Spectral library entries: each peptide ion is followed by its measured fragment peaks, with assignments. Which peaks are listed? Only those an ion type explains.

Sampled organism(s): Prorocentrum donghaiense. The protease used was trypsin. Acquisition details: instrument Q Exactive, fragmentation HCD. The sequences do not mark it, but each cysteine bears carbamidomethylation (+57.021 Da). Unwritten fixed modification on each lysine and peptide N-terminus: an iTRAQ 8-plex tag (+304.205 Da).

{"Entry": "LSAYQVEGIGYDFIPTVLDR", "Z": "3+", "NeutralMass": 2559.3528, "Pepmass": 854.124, "mz": [101.071, 102.055, 136.076, 143.118, 171.113, 175.119, 181.097, 183.113, 187.072, 193.097, 199.107, 201.124, 221.092, 228.134, 229.118, 235.108, 263.103, 273.119, 279.097, 280.165, 286.139, 290.146, 292.129, 298.176, 336.118, 350.704, 386.206, 390.300, 403.231, 418.293, 487.315, 502.300, 505.325, 526.289, 558.351, 576.363, 603.346, 682.388, 683.373, 700.398, 711.429, 739.425, 813.484, 839.493, 867.483, 960.550, 966.552, 1075.577, 1095.596, 1152.616, 1238.651, 1265.700, 1295.663], "intensity": [10, 7, 84, 11, 10, 63, 15, 6, 7, 15, 10, 5, 9, 5, 10, 7, 5, 6, 9, 11, 10, 6, 13, 11, 23, 5, 5, 5, 13, 42, 8, 7, 19, 6, 12, 57, 7, 6, 10, 100, 6, 35, 15, 7, 71, 31, 21, 19, 17, 38, 12, 5, 35], "ion": ["immonium Q", "immonium E", "immonium Y", "int GI-CO", "int GI", "y(1)", "int PT-H2O", "int TV-H2O", "int EG", "int GY-CO", "int PT", "int TV", "int GY", "int QV", "int VE", "int AY", "int DF", "y(2)-NH3", "int YD", "int PTV-H2O", "int VEG", "y(2)", "int YQ", "int PTV", "int GYD", "y(6)++", "y(3)-NH3", "a(1)", "y(3)", "b(1)", "b(2)-H2O", "y(4)", "b(2)", "int PTVLD", "b(3)-H2O", "b(3)", "y(5)", "y(6)-H2O", "y(6)-NH3", "y(6)", "a(4)", "b(4)", "y(7)", "a(5)", "b(5)", "y(8)", "b(6)", "y(9)", "b(7)", "b(8)", "y(10)", "b(9)", "y(11)"]}
Match confidence: very strong, 99%

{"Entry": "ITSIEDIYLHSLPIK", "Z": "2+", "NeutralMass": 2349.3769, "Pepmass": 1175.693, "mz": [110.072, 136.075, 183.149, 211.144, 225.098, 305.209, 390.299, 418.293, 451.315, 501.331, 519.341, 564.397, 588.362, 606.373, 661.451, 701.447, 719.458, 774.544, 779.918, 848.503, 861.570, 963.526, 998.620, 1076.612, 1239.676, 1352.754, 1461.820, 1489.811, 1490.817, 1558.839, 1576.830, 1671.924, 1689.898, 1933.051, 1934.066], "intensity": [34, 7, 6, 6, 6, 34, 15, 83, 54, 8, 18, 7, 12, 24, 100, 11, 10, 17, 7, 14, 21, 56, 19, 36, 26, 21, 6, 6, 7, 7, 8, 6, 6, 6, 9], "ion": ["immonium H", "immonium Y", "int LP-CO", "int LP", "int HS", "intact tag", "a(1)", "b(1)", "y(1)", "b(2)-H2O", "b(2)", "y(2)", "b(3)-H2O", "b(3)", "y(3)", "b(4)-H2O", "b(4)", "y(4)", "b(11)-H2O++", "b(5)", "y(5)", "b(6)", "y(6)", "b(7)", "b(8)", "b(9)", "a(10)", "b(10)", "b(10) isotope", "b(11)-H2O", "b(11)", "b(12)-H2O", "b(12)", "y(14)", "y(14) isotope"]}
Match confidence: very strong, 99%

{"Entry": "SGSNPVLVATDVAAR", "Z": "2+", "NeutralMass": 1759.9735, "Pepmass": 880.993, "mz": [158.092, 175.119, 197.128, 229.129, 305.210, 310.213, 317.194, 364.245, 392.241, 416.260, 449.265, 508.296, 518.286, 531.286, 536.297, 622.341, 632.330, 650.335, 703.368, 747.381, 802.447, 818.468, 846.457, 871.979, 872.484, 915.521, 959.540, 1058.600, 1111.644, 1225.686, 1369.740], "intensity": [4, 49, 5, 8, 8, 4, 4, 5, 33, 100, 13, 5, 4, 5, 17, 6, 20, 68, 27, 5, 28, 6, 23, 5, 14, 19, 21, 12, 68, 17, 35], "ion": ["y(1)-NH3", "y(1)", "int PV", "y(2)-NH3", "intact tag", "int PVL", "y(3)", "a(1)", "b(1)", "y(4)", "b(2)", "a(3)", "b(3)-H2O", "y(5)", "b(3)", "a(4)", "y(6)", "b(4)", "y(7)", "b(5)", "y(8)", "a(6)", "b(6)", "precursor-H2O++", "precursor-NH3++", "y(9)", "b(7)", "b(8)", "y(11)", "y(12)", "y(14)"]}
Match confidence: very strong, 99%